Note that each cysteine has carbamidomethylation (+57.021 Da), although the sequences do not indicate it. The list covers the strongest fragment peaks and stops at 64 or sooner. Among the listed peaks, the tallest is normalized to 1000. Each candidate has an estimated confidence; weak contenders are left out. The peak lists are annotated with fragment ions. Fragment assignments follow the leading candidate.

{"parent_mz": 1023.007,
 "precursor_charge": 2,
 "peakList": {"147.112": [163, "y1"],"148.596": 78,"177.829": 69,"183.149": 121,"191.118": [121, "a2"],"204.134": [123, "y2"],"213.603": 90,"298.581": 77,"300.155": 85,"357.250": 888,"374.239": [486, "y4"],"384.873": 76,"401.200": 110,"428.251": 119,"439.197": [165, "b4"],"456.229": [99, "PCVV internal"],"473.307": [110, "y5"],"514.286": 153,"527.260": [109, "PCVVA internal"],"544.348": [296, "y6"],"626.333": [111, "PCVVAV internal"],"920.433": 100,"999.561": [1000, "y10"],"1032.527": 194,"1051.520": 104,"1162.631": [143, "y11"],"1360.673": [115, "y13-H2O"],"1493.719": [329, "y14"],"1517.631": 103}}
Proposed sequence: AFYGIDTDYPCVVAVGLGK, probability 99%
Molecular formula: C94H141N21O28S
Matched intensity: 59%
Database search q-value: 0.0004
Protein: Cytosol aminopeptidase (NEMVEDRAFT_v1g247890, A7SX56)
Residues whose order the peaks leave open: A1-G4, D6-D8, P10-V13, G16-L17

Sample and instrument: The sample under study is from Nematostella vectensis. Digest: trypsin. The instrument was Q Exactive. Where isotope peaks gave a fragment's charge, it was converted to its singly charged m/z.